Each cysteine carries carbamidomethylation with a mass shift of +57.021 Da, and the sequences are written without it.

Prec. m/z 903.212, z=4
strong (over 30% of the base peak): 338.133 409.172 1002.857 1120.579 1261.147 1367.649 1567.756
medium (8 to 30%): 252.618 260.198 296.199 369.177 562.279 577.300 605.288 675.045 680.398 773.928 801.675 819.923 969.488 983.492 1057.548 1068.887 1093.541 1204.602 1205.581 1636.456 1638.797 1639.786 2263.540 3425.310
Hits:
* [Gln->pyro-Glu]-QEPAPVVEEKPAIESGTIIASIYFDFDKYEIK 90%
Modified residues: cyclisation to pyroglutamate on the N-terminus
Elemental formula: C168H253N35O53
Calculated monoisotopic mass: 3608.8178 Da
Intensity explained: 51%
Cleavages seen: 13 of 31
Neutral mass: 3608.819 Da
Fragment assignments: y2 at 260.198 | y5 at 680.398 | y8 at 1057.548 | y9 at 1204.602 | y10 at 1367.649 | y12 at 1567.756 | y13 at 1638.797 | y13²⁺ at 819.923 | y16²⁺ at 983.492 | y17³⁺ at 675.045 | y25³⁺ at 969.488 | b3 at 338.133 | b4 at 409.172 | b6 at 605.288 | a6 at 577.300 | int(PVV) at 296.199 | y13 iso1 at 1639.786

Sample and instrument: Conditions of this sample: organism: Helicobacter pylori. Digest: trypsin.